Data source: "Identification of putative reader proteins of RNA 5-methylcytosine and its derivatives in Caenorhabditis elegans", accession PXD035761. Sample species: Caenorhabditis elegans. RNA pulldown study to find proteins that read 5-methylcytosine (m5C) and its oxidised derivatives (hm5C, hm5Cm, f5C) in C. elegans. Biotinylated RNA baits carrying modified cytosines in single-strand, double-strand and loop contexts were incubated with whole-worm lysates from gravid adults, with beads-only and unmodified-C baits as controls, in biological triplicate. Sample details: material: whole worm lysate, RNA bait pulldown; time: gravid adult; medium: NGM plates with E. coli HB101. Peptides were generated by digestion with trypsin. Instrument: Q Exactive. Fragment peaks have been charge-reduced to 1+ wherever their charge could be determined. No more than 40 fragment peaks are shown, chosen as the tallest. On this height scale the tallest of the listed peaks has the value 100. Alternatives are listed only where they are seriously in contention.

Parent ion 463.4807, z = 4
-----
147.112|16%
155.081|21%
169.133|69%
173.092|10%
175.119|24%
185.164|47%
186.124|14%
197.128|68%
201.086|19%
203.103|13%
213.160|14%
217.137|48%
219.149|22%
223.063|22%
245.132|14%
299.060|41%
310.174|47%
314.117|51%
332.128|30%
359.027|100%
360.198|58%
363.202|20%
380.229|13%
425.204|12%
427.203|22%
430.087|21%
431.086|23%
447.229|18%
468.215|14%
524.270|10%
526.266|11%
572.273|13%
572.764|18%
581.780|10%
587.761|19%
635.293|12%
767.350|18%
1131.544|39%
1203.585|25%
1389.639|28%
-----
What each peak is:
175.119 → y1 +R
360.198 → y4 +GGA
447.229 → y5 +S
201.086 → b2 +EA
332.128 → b3 +M
314.117 → b3-H2O
427.203 → b4-H2O
526.266 → b5-H2O
173.092 → a2
Possible identities:
1. EAMLVGAPVIGLNDSGGAR plus an aluminium ion in place of three protons (+23.958 Da), site not determined | low, 40%
2. another sequence or form | low, 60%
Neutral mass: 1849.894 Da